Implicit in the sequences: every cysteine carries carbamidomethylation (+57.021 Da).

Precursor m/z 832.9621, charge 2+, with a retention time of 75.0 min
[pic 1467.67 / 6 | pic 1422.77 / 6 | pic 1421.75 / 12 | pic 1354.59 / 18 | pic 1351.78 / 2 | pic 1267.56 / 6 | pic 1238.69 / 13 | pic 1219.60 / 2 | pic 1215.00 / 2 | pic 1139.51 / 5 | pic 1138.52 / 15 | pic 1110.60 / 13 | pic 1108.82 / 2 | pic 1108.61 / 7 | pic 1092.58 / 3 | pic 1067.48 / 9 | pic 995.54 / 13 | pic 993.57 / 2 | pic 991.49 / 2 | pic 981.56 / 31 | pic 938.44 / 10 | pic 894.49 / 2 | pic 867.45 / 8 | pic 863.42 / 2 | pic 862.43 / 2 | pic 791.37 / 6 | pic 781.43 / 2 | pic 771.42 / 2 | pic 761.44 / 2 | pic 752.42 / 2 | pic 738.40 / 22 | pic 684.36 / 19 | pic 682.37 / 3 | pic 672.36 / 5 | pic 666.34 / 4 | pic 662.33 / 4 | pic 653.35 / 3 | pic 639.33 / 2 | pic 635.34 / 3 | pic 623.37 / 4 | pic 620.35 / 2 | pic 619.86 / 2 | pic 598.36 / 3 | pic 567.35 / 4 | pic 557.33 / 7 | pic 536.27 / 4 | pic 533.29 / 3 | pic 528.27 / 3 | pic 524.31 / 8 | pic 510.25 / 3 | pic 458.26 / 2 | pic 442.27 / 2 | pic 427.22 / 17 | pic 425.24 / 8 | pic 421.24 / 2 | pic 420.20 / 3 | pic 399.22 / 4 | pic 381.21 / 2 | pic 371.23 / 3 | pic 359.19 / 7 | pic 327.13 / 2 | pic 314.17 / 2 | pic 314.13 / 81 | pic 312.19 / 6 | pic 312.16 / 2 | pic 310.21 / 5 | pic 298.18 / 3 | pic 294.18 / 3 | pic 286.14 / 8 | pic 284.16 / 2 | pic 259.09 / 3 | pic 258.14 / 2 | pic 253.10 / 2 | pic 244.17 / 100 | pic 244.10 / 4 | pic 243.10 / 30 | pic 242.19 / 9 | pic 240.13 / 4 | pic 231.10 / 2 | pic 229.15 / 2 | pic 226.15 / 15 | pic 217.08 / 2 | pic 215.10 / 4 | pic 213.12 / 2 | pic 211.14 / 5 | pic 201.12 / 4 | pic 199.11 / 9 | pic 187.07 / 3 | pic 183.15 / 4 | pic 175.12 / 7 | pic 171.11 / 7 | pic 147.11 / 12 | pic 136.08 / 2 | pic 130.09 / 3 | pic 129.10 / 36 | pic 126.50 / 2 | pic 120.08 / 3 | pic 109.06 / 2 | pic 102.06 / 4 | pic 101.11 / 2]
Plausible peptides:
1. [Formyl]-DVAIKEPLVDVVDPK: 90%
Modifications: formylation on the N-terminus | Calculated monoisotopic mass: 1663.9033 Da | Share of listed intensity explained: 67% | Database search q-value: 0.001 | Protein match: Protein arginine N-methyltransferase 1 (PRMT1, Q99873) | Residues whose order the peaks leave open: P7-L8
Peak labels: 101.11 K immonium, 102.06 E immonium, 129.10 y1-H2O, 130.09 y1-NH3, 147.11 y1, 171.11 VA internal, 183.15 PL-CO internal, 211.14 PL internal, 215.10 a2, 226.15 y2-H2O, 240.13 KE-H2O internal, 242.19 IK internal, 243.10 b2, 244.17 y2, 258.14 KE internal, 286.14 a3, 310.21 PLV internal, 312.16 VDP internal, 314.13 b3, 359.19 y3, 371.23 IKE internal, 399.22 a4, 425.24 PLVD internal, 427.22 b4, 458.26 y4, 524.31 PLVDV internal, 557.33 y5, 619.86 y11++, 620.35 y11++ iso1, 623.37 PLVDVV internal, 666.34 b6-H2O, 672.36 y6, 684.36 b6, 761.44 y14++, 771.42 y7, 894.49 b8, 981.56 y9, 993.57 b9, 1092.58 y10-H2O, 1110.60 y10, 1238.69 y11, 1351.78 y12, 1421.75 b13

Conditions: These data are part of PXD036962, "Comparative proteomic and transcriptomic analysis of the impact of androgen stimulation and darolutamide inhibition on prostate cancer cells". Organism(s): Homo sapiens. Sample details: strain: VCaP; material: prostate cancer cell line. The enzyme used for digestion was trypsin. Data were collected with HCD fragmentation on Q Exactive Plus.